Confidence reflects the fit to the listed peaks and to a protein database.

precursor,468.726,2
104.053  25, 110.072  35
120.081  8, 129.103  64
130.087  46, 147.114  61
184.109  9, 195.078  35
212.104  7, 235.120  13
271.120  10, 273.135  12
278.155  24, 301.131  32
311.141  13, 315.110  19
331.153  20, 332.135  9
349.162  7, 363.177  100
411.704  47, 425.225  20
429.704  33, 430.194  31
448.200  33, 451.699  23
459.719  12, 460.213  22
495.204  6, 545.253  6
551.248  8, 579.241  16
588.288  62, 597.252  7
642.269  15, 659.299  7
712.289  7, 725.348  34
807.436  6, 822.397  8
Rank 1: NPHYFMK (confidence 0.99)
Modifications: none
Elemental formula: C44H61N11O10S
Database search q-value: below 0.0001
Source protein: Periplasmic oligopeptide-binding protein (DEACI_1014, A0A8S0WWL1)
Neutral mass: 935.437 Da
Explained peaks:
M immonium	104.053
H immonium	110.072
F immonium	120.081
y1-H2O	129.103
y1-NH3	130.087
y1	147.114
a2	184.109
b2-NH3	195.078
b2	212.104
internal PH	235.120
internal HY-CO	273.135
y2	278.155
internal HY	301.131
internal YF	311.141
b3-H2O	331.153
b3-NH3	332.135
b3	349.162
y5(2+)	363.177
y6(2+)	411.704
y3	425.225
internal HYF	448.200
parent-H2O(2+)	459.719
parent-NH3(2+)	460.213
b4-NH3	495.204
internal PHYF	545.253
internal HYFM	579.241
y4	588.288
b5-NH3	642.269
b5	659.299
y5	725.348
y6	822.397

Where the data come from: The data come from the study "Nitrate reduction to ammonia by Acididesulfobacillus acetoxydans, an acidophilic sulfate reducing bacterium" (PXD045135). Derived from Acididesulfobacillus acetoxydans. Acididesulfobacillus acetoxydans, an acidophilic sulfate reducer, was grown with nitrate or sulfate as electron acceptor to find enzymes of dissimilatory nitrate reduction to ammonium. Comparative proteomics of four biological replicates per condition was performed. The sample: strain: DSM 29876; material: cells; medium: anoxic basal medium with glycerol and yeast extract; time: mid-exponential phase; treatment: nitrate as electron acceptor (20 mM nitrate). enzyme=trypsin. Instrument = Orbitrap Exploris 480; fragmentation = HCD.